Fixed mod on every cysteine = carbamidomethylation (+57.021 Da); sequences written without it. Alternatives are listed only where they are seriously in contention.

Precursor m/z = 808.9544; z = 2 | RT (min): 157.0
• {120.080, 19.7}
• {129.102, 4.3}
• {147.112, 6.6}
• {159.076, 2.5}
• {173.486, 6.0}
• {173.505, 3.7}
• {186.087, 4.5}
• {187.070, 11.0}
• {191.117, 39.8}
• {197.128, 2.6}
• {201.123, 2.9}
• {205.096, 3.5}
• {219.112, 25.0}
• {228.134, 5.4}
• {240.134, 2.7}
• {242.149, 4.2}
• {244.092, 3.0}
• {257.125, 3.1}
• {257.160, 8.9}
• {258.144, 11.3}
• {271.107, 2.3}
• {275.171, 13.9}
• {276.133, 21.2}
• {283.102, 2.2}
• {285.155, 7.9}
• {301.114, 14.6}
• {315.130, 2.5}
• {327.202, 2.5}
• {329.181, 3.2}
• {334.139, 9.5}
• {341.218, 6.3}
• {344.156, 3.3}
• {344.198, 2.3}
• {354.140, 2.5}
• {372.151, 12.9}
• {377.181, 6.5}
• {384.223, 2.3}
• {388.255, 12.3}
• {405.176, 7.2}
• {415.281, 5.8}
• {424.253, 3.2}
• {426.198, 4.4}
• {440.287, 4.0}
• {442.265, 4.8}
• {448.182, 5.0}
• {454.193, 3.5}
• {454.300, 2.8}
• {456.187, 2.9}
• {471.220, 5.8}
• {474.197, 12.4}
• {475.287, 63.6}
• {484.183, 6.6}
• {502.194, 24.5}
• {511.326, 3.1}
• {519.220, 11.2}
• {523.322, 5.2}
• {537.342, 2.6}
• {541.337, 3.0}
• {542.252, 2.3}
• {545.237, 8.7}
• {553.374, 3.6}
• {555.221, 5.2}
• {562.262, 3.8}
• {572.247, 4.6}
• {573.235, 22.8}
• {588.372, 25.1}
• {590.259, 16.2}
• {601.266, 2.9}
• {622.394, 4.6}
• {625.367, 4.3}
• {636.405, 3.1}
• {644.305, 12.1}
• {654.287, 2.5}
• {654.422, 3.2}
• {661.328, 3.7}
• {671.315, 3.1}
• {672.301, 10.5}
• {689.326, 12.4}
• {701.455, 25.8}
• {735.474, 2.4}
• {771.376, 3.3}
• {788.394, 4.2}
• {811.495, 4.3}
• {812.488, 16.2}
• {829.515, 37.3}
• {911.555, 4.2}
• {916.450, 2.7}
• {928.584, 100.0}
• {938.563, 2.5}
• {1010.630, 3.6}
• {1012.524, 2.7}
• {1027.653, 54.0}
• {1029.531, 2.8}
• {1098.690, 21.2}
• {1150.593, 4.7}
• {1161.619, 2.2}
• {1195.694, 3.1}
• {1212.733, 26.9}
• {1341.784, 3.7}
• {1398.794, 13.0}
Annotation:
147.11,y1
275.17,y2
388.26,y3
475.29,y4
588.37,y5
701.46,y6
829.52,y7
928.58,y8
1027.65,y9
1098.69,y10
1212.73,y11
1341.78,y12
1398.79,y13
219.11,b2
276.13,b3
405.18,b4
519.22,b5
590.26,b6
689.33,b7
788.39,b8
916.45,b9
1029.53,b10
129.10,y1-18
257.16,y2-18
258.14,y2-17
812.49,y7-17
911.56,y8-17
1010.63,y9-17
541.34,y10-17^2+
1195.69,y11-17
502.19,b5-17
572.25,b6-18
573.24,b6-17
671.32,b7-18
672.30,b7-17
191.12,a2
377.18,a4
562.26,a6
661.33,a7
159.08,internal GE-28
186.09,internal NA
187.07,internal GE
201.12,internal IS
205.10,internal FG
228.13,internal VQ
242.15,internal QL
244.09,internal EN
283.10,internal GEN-18
285.16,internal NAV
301.11,internal GEN
315.13,internal ENA
327.20,internal VVQ
329.18,internal SLQ
334.14,internal FGE
341.22,internal VQL
372.15,internal GENA
384.22,internal NAVV
440.29,internal VVQL
442.27,internal QLIS
448.18,internal FGEN
454.30,internal VQLI
120.08,imm. F
First choice: AFGENAVVQLISLQK, almost certain, 99%
Mods: none
Calculated mass: 1615.8934 Da
Precursor mass error: +0.6 ppm
Intensity explained: 84%
Bonds covered: 13 of 14
Source protein: von Willebrand factor A domain-containing protein 5A (Vwa5a, Q99KC8)
Taxon: Mus musculus

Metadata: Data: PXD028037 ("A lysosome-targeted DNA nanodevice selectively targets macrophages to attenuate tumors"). Sample: Mus musculus. Digestion was done with trypsin. Instrument = Orbitrap Fusion Lumos; fragmentation = HCD.